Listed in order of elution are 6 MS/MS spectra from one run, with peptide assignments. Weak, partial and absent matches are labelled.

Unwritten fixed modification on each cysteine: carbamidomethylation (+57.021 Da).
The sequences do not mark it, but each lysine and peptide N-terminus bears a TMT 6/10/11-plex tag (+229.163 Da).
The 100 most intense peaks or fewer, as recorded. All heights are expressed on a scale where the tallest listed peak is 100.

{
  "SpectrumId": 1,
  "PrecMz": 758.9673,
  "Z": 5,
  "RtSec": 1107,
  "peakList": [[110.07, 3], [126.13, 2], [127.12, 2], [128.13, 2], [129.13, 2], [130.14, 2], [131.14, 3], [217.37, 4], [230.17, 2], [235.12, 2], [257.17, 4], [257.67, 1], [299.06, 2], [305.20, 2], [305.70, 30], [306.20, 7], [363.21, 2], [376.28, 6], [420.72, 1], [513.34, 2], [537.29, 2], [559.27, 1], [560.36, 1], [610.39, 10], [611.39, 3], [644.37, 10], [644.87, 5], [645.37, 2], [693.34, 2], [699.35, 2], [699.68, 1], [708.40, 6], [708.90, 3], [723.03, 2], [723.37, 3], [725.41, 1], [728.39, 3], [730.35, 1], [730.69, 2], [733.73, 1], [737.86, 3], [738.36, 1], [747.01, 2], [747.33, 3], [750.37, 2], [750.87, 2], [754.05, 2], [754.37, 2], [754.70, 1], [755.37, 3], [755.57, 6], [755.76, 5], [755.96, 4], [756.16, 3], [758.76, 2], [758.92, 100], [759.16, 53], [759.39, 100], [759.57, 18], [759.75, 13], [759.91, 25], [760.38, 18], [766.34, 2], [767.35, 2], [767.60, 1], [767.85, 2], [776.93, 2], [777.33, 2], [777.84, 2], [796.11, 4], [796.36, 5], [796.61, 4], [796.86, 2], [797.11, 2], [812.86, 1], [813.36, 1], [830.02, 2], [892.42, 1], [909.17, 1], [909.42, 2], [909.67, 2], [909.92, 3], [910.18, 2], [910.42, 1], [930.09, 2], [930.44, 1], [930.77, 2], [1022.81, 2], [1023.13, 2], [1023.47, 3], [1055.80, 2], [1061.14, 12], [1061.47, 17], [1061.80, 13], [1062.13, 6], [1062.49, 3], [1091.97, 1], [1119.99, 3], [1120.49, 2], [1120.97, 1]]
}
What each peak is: none
Assignment: not identified

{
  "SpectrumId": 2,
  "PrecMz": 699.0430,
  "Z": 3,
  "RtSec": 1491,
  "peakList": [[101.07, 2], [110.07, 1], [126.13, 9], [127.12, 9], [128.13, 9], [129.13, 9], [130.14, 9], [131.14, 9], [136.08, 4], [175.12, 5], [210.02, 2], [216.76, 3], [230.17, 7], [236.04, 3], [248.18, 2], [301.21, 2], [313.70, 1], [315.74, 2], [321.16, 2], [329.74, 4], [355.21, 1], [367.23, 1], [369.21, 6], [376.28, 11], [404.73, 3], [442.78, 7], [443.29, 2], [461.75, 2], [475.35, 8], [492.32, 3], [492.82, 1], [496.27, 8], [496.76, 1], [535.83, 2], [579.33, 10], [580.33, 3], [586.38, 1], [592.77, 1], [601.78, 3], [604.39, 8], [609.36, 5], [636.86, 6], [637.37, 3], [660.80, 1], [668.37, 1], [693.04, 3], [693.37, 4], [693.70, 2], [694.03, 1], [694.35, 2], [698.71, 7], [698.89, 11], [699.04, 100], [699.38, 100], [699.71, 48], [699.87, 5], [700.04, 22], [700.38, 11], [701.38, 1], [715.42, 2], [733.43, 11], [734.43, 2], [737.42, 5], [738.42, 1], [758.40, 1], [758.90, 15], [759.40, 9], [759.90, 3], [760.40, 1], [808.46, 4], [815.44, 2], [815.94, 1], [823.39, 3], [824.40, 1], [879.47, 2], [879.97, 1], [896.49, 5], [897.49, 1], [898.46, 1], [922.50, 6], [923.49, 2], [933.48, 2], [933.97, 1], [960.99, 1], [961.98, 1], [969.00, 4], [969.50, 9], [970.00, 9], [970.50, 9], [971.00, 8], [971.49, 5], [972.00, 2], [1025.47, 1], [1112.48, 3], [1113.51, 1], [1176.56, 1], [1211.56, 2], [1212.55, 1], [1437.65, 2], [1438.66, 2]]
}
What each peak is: 175.12: y1 | 579.33: y4 | 694.35: y5 | 823.39: y6 | 1112.48: y9 | 1211.56: y10 | 1437.65: y12 | 301.21: b1 | 329.74: b2²⁺ | 442.78: b4²⁺ | 492.32: b5²⁺ | 535.83: b6²⁺ | 636.86: b8²⁺ | 758.90: b10²⁺ | 815.44: b11²⁺ | 879.47: b12²⁺ | 960.99: b13²⁺ | 321.16: y2-NH3 | 693.04: prec-H2O³⁺ | 699.04: prec³⁺ | 101.07: immonium Q | 136.08: immonium Y | 230.17: intact tag | 126.13: reporter ion | 127.12: reporter ion | 128.13: reporter ion | 129.13: reporter ion | 130.14: reporter ion | 131.14: reporter ion | 443.29: b4²⁺ iso1 | 492.82: b5²⁺ iso1 | 580.33: y4 iso1 | 637.37: b8²⁺ iso1 | 693.37: prec-H2O³⁺ iso1 | 693.70: prec-H2O³⁺ iso2 | 699.38: prec³⁺ iso1 | 699.71: prec³⁺ iso2 | 700.04: prec³⁺ iso3 | 759.40: b10²⁺ iso1 | 759.90: b10²⁺ iso2 | 760.40: b10²⁺ iso3 | 815.94: b11²⁺ iso1 | 824.40: y6 iso1 | 879.97: b12²⁺ iso1 | 1212.55: y10 iso1 | 1438.66: y12 iso1
Assignment: AKPEVSSDEDIQYR
Confidence: secure, 99%
Theoretical neutral mass: 2094.0999 Da | Explained intensity: 68% | Backbone bonds with an ion: 11 of 13

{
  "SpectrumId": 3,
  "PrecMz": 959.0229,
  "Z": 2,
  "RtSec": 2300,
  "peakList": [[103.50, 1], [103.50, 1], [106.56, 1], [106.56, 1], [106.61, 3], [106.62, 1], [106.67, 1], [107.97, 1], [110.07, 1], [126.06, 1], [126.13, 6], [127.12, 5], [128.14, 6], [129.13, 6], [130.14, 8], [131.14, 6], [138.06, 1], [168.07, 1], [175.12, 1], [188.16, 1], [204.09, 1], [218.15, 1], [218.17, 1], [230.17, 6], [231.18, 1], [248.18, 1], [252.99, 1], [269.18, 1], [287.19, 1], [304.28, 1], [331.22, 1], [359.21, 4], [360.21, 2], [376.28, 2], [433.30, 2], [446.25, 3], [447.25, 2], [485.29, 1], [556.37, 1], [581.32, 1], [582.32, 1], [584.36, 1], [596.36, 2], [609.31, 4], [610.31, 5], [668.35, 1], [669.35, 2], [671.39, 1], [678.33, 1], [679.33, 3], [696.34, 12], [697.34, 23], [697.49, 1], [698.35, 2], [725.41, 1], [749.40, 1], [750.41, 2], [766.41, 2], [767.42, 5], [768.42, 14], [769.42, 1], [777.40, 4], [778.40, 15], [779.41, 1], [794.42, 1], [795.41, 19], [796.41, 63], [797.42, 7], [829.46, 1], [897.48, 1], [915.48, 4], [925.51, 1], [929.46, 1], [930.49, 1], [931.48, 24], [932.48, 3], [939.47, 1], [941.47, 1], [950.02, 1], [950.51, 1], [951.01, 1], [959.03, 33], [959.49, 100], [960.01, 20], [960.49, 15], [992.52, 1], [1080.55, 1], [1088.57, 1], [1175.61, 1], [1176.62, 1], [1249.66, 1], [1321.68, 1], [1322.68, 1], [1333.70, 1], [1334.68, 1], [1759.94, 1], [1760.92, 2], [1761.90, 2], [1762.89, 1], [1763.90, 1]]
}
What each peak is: 376.28: y1 | 433.30: y2 | 596.36: y3 | 725.41: y4 | 925.51: y6 | 1088.57: y7 | 1175.61: y8 | 1333.70: y10 | 767.42: y12²⁺ | 287.19: b1 | 485.29: b3 | 584.36: b4 | 671.39: b5 | 829.46: b7 | 992.52: b8 | 1321.68: b11 | 556.37: a4 | 950.02: prec-H2O²⁺ | 950.51: prec-NH3²⁺ | 959.03: prec²⁺ | 230.17: intact tag | 126.13: reporter ion | 127.12: reporter ion | 128.14: reporter ion | 129.13: reporter ion | 130.14: reporter ion | 131.14: reporter ion | 231.18: intact tag iso1 | 951.01: prec-NH3²⁺ iso1 | 1176.62: y8 iso1 | 1322.68: b11 iso1
Assignment: GPTVSASYSLEYGK
Confidence: probable, 90%
Theoretical neutral mass: 1916.0297 Da | Explained intensity: 21% | Backbone bonds with an ion: 12 of 13

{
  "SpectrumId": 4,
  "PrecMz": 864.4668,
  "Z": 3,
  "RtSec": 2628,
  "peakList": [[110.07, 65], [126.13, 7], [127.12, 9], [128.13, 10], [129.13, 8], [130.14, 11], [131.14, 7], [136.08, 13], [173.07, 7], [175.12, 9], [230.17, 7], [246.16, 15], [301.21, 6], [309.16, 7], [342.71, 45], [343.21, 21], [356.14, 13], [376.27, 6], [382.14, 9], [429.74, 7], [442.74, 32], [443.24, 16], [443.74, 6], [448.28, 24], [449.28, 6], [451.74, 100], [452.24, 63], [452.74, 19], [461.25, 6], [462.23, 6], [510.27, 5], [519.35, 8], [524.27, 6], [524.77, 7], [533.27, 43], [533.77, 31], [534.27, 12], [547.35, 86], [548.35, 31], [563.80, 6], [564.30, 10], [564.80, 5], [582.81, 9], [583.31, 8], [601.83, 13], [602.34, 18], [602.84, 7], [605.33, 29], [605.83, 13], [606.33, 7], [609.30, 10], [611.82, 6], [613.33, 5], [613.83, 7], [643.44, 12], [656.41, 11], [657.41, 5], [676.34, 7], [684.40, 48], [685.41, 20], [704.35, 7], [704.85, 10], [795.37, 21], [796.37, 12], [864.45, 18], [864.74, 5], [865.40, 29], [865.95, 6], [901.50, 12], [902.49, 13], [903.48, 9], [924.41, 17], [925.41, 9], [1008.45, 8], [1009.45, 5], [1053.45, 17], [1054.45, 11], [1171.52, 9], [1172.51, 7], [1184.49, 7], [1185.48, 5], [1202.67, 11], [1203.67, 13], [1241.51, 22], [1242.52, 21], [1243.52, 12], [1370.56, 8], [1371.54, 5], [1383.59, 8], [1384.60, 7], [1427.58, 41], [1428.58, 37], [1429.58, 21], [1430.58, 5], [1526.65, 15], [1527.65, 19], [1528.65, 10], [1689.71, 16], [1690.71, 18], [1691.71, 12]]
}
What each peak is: none
Assignment: unknown

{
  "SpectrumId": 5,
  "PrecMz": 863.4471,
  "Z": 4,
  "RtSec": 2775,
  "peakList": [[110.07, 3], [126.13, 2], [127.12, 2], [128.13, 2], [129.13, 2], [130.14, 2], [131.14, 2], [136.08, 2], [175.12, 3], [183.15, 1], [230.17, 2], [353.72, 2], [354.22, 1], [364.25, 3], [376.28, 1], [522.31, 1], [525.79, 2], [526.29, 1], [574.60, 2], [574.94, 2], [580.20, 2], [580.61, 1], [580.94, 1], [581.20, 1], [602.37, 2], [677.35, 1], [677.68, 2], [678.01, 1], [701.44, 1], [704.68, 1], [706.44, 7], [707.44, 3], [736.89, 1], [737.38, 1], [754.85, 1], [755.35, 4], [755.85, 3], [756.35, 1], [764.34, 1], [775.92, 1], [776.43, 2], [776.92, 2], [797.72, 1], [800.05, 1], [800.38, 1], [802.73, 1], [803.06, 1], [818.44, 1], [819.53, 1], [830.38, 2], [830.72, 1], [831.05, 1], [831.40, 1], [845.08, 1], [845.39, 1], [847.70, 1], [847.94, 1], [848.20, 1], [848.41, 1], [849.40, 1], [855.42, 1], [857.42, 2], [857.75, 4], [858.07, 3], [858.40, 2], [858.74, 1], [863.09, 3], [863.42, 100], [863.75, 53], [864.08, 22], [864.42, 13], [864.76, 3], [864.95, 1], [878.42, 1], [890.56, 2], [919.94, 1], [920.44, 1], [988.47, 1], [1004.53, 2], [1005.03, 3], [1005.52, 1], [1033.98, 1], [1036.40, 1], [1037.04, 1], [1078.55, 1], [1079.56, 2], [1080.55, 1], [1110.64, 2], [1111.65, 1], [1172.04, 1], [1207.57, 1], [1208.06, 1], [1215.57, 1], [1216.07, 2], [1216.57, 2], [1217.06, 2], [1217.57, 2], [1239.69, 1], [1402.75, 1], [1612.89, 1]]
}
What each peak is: none
Assignment: unidentified

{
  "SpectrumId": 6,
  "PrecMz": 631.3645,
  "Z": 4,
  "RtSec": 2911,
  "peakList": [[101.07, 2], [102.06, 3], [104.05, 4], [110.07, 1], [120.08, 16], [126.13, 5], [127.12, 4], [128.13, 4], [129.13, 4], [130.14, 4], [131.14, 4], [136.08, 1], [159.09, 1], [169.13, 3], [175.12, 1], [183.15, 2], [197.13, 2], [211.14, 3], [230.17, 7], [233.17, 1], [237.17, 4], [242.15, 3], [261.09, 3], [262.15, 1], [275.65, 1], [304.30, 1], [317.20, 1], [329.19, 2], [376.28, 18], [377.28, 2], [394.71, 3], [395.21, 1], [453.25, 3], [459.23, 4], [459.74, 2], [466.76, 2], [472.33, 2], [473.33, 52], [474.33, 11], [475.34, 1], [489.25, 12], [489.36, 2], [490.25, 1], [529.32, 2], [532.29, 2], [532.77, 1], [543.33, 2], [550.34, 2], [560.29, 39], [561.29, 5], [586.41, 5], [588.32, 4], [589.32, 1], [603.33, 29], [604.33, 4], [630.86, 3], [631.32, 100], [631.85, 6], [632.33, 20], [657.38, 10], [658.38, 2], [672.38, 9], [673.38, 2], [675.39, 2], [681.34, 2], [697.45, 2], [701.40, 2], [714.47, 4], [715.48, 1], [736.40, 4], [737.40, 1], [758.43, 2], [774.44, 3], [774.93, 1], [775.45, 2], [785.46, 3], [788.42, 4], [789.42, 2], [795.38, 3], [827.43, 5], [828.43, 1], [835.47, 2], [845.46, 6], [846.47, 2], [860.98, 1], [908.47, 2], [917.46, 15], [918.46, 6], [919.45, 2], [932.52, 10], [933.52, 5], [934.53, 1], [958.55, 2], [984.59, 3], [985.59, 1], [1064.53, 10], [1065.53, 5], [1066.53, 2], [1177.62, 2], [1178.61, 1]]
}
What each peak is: 376.28: y1 | 489.36: y2 | 543.33: b3 | 672.38: b4 | 785.46: b5 | 701.40: y4-NH3 | 758.43: y5-NH3 | 845.46: y6-NH3 | 958.55: y7-NH3 | 860.98: y14-NH3²⁺ | 102.06: immonium E | 110.07: immonium H | 230.17: intact tag | 126.13: reporter ion | 127.12: reporter ion | 128.13: reporter ion | 129.13: reporter ion | 130.14: reporter ion | 131.14: reporter ion | 377.28: y1 iso1 | 673.38: b4 iso1 | 846.47: y6-NH3 iso1
Assignment: LAEELPSLTHLNLSGNN(+0.98)LK
Confidence: favoured, 65%
Competing matches: LAEELPSLTHLNLSGN(+0.98)NLK, outside chance, 30%
The doubt is over which residue is modified.

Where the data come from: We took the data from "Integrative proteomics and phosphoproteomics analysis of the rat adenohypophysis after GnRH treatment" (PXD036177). Species: Rattus norvegicus. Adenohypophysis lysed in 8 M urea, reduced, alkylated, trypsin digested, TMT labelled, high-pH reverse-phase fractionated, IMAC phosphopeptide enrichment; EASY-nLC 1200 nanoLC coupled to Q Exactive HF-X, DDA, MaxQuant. Protein cleavage by trypsin. The method of fragmentation was HCD.